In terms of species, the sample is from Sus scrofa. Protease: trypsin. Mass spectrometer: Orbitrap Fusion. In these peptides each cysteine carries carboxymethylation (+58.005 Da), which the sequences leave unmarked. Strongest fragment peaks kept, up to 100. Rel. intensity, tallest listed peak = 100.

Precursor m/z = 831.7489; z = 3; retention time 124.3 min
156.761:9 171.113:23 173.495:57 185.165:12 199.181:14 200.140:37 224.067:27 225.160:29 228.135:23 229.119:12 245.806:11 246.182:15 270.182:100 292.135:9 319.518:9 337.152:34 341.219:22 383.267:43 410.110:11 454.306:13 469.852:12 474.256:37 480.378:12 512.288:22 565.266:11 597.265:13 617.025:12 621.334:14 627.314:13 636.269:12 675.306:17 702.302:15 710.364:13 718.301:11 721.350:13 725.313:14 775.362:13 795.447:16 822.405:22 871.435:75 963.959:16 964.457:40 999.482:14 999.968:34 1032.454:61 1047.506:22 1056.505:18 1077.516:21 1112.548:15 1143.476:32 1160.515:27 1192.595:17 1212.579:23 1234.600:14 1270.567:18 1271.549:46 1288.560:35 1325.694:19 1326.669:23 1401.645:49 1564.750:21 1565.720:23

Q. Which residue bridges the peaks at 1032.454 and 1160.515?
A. The step is 128.061; glutamine (Q) has residue mass 128.059 and matches it.

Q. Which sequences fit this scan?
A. GLVLIAFSQYLQQCPFDEHVK
Probability: 0.90
Alternative assignments: none in contention

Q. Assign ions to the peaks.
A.
ion	m/z
b2	171.113
y2	246.182
b3	270.182
b4	383.267
y4	512.288
y5	627.314
y10-NH3²⁺	636.269
y7	871.435
y8	1032.454
y18²⁺	1112.548
y9-NH3	1143.476
y9	1160.515
y10-H2O	1270.567
y10-NH3	1271.549
y10	1288.560
y11	1401.645